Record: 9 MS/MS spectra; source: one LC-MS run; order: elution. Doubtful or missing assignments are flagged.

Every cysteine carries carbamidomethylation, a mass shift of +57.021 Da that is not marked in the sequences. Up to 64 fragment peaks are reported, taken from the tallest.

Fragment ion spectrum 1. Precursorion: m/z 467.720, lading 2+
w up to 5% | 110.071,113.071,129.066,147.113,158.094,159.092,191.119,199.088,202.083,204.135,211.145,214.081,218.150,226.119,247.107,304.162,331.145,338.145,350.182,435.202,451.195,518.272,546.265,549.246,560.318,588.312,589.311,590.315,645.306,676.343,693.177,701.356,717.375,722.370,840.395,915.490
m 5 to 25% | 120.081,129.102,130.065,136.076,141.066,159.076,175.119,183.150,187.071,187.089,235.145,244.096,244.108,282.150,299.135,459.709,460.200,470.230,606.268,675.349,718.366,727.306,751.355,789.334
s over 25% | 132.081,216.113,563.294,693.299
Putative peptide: QIEEMER
ID confidence: very weak, 30%
Ions assigned: y1-NH3 158.094 | y1 175.119 | y2 304.162 | y5-H2O²⁺ 338.145 | y3 435.202 | y5 693.299 | y6-NH3 789.334

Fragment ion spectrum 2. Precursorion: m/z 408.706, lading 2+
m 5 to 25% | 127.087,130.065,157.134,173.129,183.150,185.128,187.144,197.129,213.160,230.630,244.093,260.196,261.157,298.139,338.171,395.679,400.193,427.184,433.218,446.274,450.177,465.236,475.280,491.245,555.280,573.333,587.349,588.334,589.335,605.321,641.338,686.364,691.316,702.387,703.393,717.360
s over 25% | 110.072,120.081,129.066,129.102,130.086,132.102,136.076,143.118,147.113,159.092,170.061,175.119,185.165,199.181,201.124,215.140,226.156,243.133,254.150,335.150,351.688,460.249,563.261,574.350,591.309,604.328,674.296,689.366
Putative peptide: not identified

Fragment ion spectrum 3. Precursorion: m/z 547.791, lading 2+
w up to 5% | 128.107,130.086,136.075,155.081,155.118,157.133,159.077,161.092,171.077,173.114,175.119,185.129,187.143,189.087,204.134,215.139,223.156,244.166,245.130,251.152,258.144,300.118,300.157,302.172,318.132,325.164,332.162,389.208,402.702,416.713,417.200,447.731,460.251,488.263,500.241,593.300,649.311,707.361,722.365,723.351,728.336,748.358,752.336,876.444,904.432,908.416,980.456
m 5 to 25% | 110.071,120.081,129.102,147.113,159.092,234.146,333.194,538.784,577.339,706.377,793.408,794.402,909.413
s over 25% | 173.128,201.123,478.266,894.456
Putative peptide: unknown

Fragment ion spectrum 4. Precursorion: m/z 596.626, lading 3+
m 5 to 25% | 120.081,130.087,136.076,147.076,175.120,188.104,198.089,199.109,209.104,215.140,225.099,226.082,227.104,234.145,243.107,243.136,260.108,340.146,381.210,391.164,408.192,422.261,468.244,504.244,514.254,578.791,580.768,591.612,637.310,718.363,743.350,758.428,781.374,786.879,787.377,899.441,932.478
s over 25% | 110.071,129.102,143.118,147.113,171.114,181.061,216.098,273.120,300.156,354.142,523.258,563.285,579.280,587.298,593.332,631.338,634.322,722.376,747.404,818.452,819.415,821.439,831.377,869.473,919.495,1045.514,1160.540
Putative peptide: no confident match

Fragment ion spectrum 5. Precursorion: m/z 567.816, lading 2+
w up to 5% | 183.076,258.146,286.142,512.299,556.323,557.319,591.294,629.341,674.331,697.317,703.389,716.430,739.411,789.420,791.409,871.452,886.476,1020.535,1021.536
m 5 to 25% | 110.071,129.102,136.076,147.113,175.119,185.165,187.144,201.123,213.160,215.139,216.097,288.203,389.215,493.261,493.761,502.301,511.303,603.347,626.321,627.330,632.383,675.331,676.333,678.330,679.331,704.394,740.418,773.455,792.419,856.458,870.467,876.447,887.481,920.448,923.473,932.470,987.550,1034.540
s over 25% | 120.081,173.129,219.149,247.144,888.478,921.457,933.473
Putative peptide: not identified

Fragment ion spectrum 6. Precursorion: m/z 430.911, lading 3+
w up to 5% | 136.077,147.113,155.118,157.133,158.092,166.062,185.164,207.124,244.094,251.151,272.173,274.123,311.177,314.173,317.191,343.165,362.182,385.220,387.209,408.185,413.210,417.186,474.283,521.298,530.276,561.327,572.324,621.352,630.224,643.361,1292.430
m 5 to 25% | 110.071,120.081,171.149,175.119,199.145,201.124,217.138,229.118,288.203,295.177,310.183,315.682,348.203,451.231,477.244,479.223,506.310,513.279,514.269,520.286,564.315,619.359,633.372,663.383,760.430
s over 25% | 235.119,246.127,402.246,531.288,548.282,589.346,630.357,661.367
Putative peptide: no confident match

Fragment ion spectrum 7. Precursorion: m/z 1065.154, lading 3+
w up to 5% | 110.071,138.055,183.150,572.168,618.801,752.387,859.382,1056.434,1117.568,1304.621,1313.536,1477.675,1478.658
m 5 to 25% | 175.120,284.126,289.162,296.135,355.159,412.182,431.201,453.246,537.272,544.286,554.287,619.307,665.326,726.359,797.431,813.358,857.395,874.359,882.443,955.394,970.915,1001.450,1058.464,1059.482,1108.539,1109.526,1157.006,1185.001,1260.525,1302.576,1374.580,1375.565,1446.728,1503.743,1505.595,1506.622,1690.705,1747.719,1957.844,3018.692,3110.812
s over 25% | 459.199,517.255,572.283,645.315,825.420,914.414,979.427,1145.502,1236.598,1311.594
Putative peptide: none found

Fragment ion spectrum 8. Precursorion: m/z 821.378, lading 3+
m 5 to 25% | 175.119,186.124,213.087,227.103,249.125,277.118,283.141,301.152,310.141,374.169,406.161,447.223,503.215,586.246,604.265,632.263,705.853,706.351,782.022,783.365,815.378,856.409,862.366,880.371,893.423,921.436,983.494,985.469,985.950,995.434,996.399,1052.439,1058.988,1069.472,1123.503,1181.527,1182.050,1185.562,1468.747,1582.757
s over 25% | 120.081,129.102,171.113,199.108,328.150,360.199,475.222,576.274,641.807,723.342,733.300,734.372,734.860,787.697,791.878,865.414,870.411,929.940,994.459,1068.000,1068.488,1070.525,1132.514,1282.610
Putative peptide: unknown

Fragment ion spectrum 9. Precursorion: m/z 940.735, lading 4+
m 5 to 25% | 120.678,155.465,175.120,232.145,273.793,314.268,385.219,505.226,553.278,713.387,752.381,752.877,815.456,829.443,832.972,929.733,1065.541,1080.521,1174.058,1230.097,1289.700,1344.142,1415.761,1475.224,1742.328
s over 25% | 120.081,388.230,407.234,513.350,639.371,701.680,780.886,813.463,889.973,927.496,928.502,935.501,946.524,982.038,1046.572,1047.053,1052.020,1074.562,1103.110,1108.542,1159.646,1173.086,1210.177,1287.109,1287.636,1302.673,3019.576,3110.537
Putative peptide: no peptide assigned

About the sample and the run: Sample source (organism): Mus musculus. Sample conditions: material: primary myoblasts; genotype: floxed control (Tnf flox); time: 2 days differentiation; extract: cytoplasmic protein fraction. The peptides result from digestion with trypsin. Fragmentation was carried out by HCD, with Orbitrap Exploris 480 as the instrument.